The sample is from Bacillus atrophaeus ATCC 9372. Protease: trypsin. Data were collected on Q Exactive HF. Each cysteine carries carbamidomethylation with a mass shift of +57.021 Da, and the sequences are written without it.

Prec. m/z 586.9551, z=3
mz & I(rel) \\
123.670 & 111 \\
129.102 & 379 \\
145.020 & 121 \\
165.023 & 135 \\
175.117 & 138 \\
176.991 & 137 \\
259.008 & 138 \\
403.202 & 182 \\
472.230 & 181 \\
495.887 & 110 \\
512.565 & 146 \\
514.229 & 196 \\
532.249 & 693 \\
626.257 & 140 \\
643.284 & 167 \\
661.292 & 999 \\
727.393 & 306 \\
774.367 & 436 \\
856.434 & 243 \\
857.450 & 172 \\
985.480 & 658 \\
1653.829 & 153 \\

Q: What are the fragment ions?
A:
y1: 175.117
y3: 403.202
y4: 532.249
y5: 661.292
y6: 774.367
b7: 727.393
b8: 856.434
b9: 985.480
y4-H2O: 514.229

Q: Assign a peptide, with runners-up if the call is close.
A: KPITASEEELEENNR
ID confidence: firm, 99%

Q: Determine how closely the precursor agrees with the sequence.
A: theoretical_mz=586.9550; error=+0.2 ppm.